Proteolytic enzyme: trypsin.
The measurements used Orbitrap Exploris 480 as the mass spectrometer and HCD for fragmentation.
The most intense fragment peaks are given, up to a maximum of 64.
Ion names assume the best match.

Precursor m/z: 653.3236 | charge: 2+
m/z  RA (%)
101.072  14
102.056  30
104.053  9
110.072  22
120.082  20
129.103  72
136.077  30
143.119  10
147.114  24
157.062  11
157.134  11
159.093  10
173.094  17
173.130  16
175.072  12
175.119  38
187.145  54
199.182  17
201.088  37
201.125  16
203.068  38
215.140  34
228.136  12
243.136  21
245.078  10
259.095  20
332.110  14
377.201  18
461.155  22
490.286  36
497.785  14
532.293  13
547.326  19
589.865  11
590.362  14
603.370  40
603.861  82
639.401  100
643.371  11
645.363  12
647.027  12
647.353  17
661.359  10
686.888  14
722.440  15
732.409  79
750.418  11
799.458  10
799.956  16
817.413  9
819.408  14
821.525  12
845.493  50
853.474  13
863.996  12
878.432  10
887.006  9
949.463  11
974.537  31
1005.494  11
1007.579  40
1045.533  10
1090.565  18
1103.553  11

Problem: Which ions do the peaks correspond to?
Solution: 102.056 = immonium E, 104.053 = immonium M, 175.072 = a(2), 175.119 = y(1), 203.068 = b(2), 332.110 = b(3), 377.201 = y(3), 461.155 = b(4), 490.286 = y(4), 603.370 = y(5), 732.409 = y(6), 845.493 = y(7), 974.537 = y(8)

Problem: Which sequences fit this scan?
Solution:
  SDEEIEILMAR: 99%

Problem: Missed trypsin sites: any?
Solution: No missed cleavages.

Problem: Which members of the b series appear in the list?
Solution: b2, b3 and b4.